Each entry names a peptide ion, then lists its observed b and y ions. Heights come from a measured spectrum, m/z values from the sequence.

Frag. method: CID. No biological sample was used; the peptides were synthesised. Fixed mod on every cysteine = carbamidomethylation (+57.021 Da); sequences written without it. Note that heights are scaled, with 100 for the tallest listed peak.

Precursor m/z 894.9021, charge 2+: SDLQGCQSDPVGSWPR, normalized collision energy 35
(272.172 12.3) y_2;
(316.150 2.7) b_3;
(444.209 4.1) b_4;
(457.230 2.4) y_8^2;
(458.251 24.6) y_3;
(501.230 7.3) b_5;
(545.283 12.0) y_4;
(602.305 63.8) y_5;
(644.791 7.3) y_11^2;
(661.261 9.1) b_6;
(673.301 1.4) y_12^2;
(701.373 4.0) y_6;
(737.331 19.0) y_13^2;
(789.320 17.2) b_7;
(793.873 28.5) y_14^2;
(798.426 100.0) y_7;
(851.386 1.0) y_15^2;
(876.352 34.7) b_8;
(913.453 26.5) y_8;
(991.379 54.8) b_9;
(1000.485 32.5) y_9;
(1088.431 0.5) b_10;
(1128.543 20.6) y_10;
(1187.500 40.1) b_11;
(1244.521 7.2) b_12;
(1288.574 22.1) y_11;
(1331.553 18.2) b_13;
(1345.595 47.6) y_12;
(1473.654 0.7) y_13;
(1517.633 24.2) b_14;
(1586.738 0.3) y_14;
(1614.685 2.0) b_15

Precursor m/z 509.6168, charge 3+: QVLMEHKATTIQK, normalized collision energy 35
(147.113 3.3) y_1;
(228.134 5.4) b_2;
(245.155 1.1) y_4^2;
(275.171 2.4) y_2;
(331.198 2.7) y_6^2;
(341.218 3.7) b_3;
(369.684 0.8) b_6^2;
(388.255 2.2) y_3;
(395.245 26.3) y_7^2;
(433.731 38.5) b_7^2;
(463.775 100.0) y_8^2;
(469.250 16.4) b_8^2;
(472.259 4.0) b_4;
(489.303 12.8) y_4;
(528.296 30.6) y_9^2;
(570.298 1.3) b_10^2;
(590.351 12.9) y_5;
(593.816 38.6) y_10^2;
(601.301 3.8) b_5;
(626.840 5.2) b_11^2;
(650.358 66.4) y_11^2;
(661.388 29.5) y_6;
(690.869 6.8) b_12^2;
(699.892 5.1) y_12^2;
(738.360 0.4) b_6;
(789.483 5.7) y_7;
(866.455 0.1) b_7;
(926.542 0.4) y_8;
(937.492 0.3) b_8

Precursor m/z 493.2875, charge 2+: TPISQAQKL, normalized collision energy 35
(199.108 14.4) b_2;
(230.150 0.6) y_4^2;
(260.197 29.1) y_2;
(294.179 5.8) y_5^2;
(312.192 32.1) b_3;
(388.255 7.9) y_3;
(394.237 29.5) y_7^2;
(399.224 7.6) b_4;
(427.740 19.3) b_8^2;
(442.764 92.1) y_8^2;
(459.293 20.2) y_4;
(527.282 11.1) b_5;
(587.351 14.9) y_5;
(598.320 16.9) b_6;
(674.383 100.0) y_6;
(726.378 48.5) b_7;
(787.467 39.8) y_7;
(854.473 12.6) b_8;
(884.520 4.5) y_8

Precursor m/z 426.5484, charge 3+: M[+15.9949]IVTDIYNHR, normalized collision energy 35
(156.593 0.4) y_2^2;
(175.119 3.6) y_1;
(213.614 1.3) y_3^2;
(261.127 9.6) b_2;
(295.146 6.8) y_4^2;
(312.178 7.8) y_2;
(351.688 39.8) y_5^2;
(360.195 7.0) b_3;
(409.201 15.6) y_6^2;
(426.221 0.2) y_3;
(459.725 29.2) y_7^2;
(461.243 1.0) b_4;
(509.259 100.0) y_8^2;
(552.263 0.8) b_9^2;
(565.801 18.2) y_9^2;
(576.270 10.3) b_5;
(589.284 9.9) y_4;
(689.354 3.8) b_6;
(702.368 0.9) y_5;
(817.395 1.6) y_6;
(852.417 0.2) b_7;
(918.443 0.5) y_7;
(966.460 0.1) b_8

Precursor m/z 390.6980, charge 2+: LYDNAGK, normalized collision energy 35
(147.113 1.1) y_1;
(195.111 0.1) y_4^2;
(204.134 2.1) y_2;
(275.171 2.3) y_3;
(277.155 31.5) b_2;
(334.156 3.5) y_6^2;
(389.214 0.1) y_4;
(504.241 100.0) y_5;
(577.262 0.5) b_5;
(634.283 0.5) b_6;
(667.305 22.0) y_6

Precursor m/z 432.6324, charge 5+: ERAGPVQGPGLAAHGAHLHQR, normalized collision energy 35
(143.579 0.1) b_2^2;
(147.417 0.1) y_3^3;
(152.092 0.1) y_2^2;
(175.119 0.3) y_1;
(179.098 0.1) b_3^2;
(185.112 0.1) y_4^3;
(220.622 0.2) y_3^2;
(230.798 0.1) y_5^3;
(254.477 0.2) y_6^3;
(256.135 2.2) b_5^2;
(273.484 0.1) y_7^3;
(277.164 0.3) y_4^2;
(286.151 0.3) b_2;
(303.178 0.2) y_2;
(305.669 11.9) b_6^2;
(319.171 0.1) y_8^3;
(342.850 0.7) y_9^3;
(345.693 0.3) y_5^2;
(357.188 0.2) b_3;
(366.529 1.2) y_10^3;
(369.698 17.9) b_7^2;
(398.209 8.7) b_8^2;
(404.223 1.0) y_11^3;
(409.723 0.4) y_7^2;
(414.210 1.5) b_4;
(423.230 3.6) y_12^3;
(440.236 0.2) y_3;
(446.735 0.2) b_9^2;
(447.906 0.1) b_14^3;
(455.581 36.1) y_13^3;
(466.913 0.3) b_15^3;
(474.588 100.0) y_14^3;
(475.246 100.0) b_10^2;
(478.252 0.3) y_8^2;
(490.592 0.5) b_16^3;
(511.262 16.7) b_5;
(513.771 1.6) y_9^2;
(531.788 0.1) b_11^2;
(536.278 0.2) b_17^3;
(549.289 1.3) y_10^2;
(550.297 1.2) y_16^3;
(553.320 0.3) y_4;
(567.307 0.1) b_12^2;
(582.648 0.4) y_17^3;
(601.656 0.1) y_18^3;
(602.825 0.1) b_13^2;
(605.831 0.2) y_11^2;
(610.331 4.4) b_6;
(619.659 0.1) b_19^3;
(634.342 0.4) y_12^2;
(677.368 0.1) y_20^3;
(682.868 0.1) y_13^2;
(690.379 0.1) y_5;
(711.379 0.1) y_14^2;
(735.384 0.1) b_16^2;
(738.389 1.1) b_7;
(775.408 0.1) y_15^2;
(795.411 0.3) b_8;
(818.438 0.1) y_7

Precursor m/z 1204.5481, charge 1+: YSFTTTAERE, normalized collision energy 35
(398.171 1.4) b_3;
(433.204 4.0) y_3;
(499.219 2.1) b_4;
(504.241 5.3) y_4;
(600.266 3.6) b_5;
(605.289 8.0) y_5;
(701.314 2.4) b_6;
(706.337 5.9) y_6;
(772.351 3.0) b_7;
(807.384 7.0) y_7;
(901.394 4.0) b_8;
(954.453 12.8) y_8;
(1041.485 7.0) y_9;
(1057.495 100.0) b_9

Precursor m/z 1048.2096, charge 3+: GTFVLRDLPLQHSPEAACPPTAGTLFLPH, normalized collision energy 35
(337.703 0.2) b_6^2;
(366.214 5.3) y_3;
(392.721 0.2) y_7^2;
(395.216 0.2) b_7^2;
(405.213 0.5) b_4;
(428.240 1.7) y_8^2;
(451.758 1.0) b_8^2;
(500.285 2.8) b_9^2;
(513.282 5.0) y_4;
(518.297 0.4) b_5;
(527.290 2.0) y_10^2;
(575.816 8.9) y_11^2;
(620.856 4.1) b_11^2;
(626.366 4.8) y_5;
(674.398 5.0) b_6;
(689.385 20.8) b_12^2;
(691.350 2.8) y_13^2;
(727.414 2.2) y_6;
(732.902 58.5) b_13^2;
(781.428 8.8) b_14^2;
(784.435 11.0) y_7;
(789.425 31.9) b_7;
(791.390 8.0) y_15^2;
(839.917 18.0) y_16^2;
(845.949 10.9) b_15^2;
(855.472 5.7) y_8;
(881.468 28.2) b_16^2;
(883.433 16.5) y_17^2;
(902.509 32.8) b_8;
(916.986 25.8) b_17^2;
(951.962 39.5) y_18^2;
(956.520 11.1) y_9;
(999.562 8.8) b_9;
(1053.573 4.0) y_10;
(1112.646 18.9) b_10;
(1144.578 4.8) b_21^2;
(1150.625 100.0) y_11;
(1208.608 0.1) b_23^2;
(1235.115 3.0) y_23^2;
(1240.705 25.4) b_11;
(1310.656 21.4) y_12;
(1313.166 7.4) y_24^2;
(1315.673 5.9) b_25^2;
(1369.708 2.5) y_25^2;
(1377.764 18.7) b_12;
(1381.693 14.0) y_13;
(1419.242 1.6) y_26^2;
(1452.730 7.1) y_14;
(1464.796 23.6) b_13;
(1492.776 1.2) y_27^2;
(1494.276 2.2) b_28^2;
(1561.849 1.2) b_14;
(1678.826 23.4) y_16;
(1690.891 1.4) b_15;
(1761.928 1.2) b_16;
(1765.858 4.4) y_17;
(1832.965 1.7) b_17;
(1902.917 4.9) y_18;
(1992.996 2.1) b_18

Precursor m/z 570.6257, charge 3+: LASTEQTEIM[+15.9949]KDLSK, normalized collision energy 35
(185.128 4.0) b_2;
(234.145 0.2) y_2;
(272.160 0.6) b_3;
(347.229 1.4) y_3;
(369.197 0.3) y_6^2;
(373.208 0.2) b_4;
(425.739 1.1) y_7^2;
(462.256 0.1) y_4;
(490.260 0.6) y_8^2;
(502.251 0.6) b_5;
(540.784 1.1) y_9^2;
(590.351 0.2) y_5;
(604.813 2.7) y_10^2;
(624.811 0.5) b_11^2;
(630.309 0.9) b_6;
(669.334 4.4) y_11^2;
(682.324 1.2) b_12^2;
(719.858 5.7) y_12^2;
(731.357 2.2) b_7;
(737.386 2.9) y_6;
(738.866 0.1) b_13^2;
(763.374 100.0) y_13^2;
(782.382 0.4) b_14^2;
(798.893 15.6) y_14^2;
(850.470 0.2) y_7;
(860.400 0.1) b_8;
(973.484 0.1) b_9;
(979.513 0.1) y_8;
(1080.561 0.1) y_9;
(1120.519 0.1) b_10

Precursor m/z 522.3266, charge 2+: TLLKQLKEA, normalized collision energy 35
(215.139 29.0) b_2;
(219.098 7.3) y_2;
(230.642 0.1) y_4^2;
(292.692 0.1) b_5^2;
(294.671 0.3) y_5^2;
(328.223 7.0) b_3;
(347.193 12.8) y_3;
(349.234 0.1) b_6^2;
(358.719 2.2) y_6^2;
(413.281 4.7) b_7^2;
(415.261 39.5) y_7^2;
(456.318 5.7) b_4;
(460.277 10.3) y_4;
(471.803 6.7) y_8^2;
(477.803 100.0) b_8^2;
(584.377 7.6) b_5;
(588.335 12.7) y_5;
(697.461 32.9) b_6;
(716.430 25.2) y_6;
(825.556 32.9) b_7;
(829.514 40.6) y_7;
(942.598 0.2) y_8;
(954.598 0.6) b_8

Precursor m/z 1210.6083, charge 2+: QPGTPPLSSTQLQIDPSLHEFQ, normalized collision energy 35
(384.188 0.3) b_4;
(423.187 0.1) y_3;
(481.241 0.1) b_5;
(560.246 4.5) y_4;
(578.293 0.1) b_6;
(673.330 2.2) y_5;
(691.377 0.4) b_7;
(760.362 1.9) y_6;
(778.391 0.3) y_13^2;
(778.409 0.3) b_8;
(857.415 72.6) y_7;
(865.423 0.2) y_15^2;
(865.441 0.2) b_9;
(921.965 0.1) y_16^2;
(966.489 0.2) b_10;
(970.492 0.4) y_17^2;
(972.442 31.7) y_8;
(999.518 1.4) b_19^2;
(1019.018 100.0) y_18^2;
(1064.039 1.2) b_20^2;
(1069.542 2.5) y_19^2;
(1085.526 9.2) y_9;
(1094.548 0.7) b_11;
(1098.053 8.8) y_20^2;
(1137.574 4.9) b_21^2;
(1146.579 3.5) y_21^2;
(1213.585 0.7) y_10;
(1326.669 8.5) y_11;
(1335.690 0.6) b_13;
(1448.774 2.5) b_14;
(1454.727 2.8) y_12;
(1555.775 3.5) y_13;
(1563.801 9.9) b_15;
(1642.807 6.8) y_14;
(1729.839 8.5) y_15;
(1747.886 0.2) b_17;
(1842.923 2.0) y_16;
(1860.970 0.6) b_18;
(1939.976 1.1) y_17;
(1998.029 0.1) b_19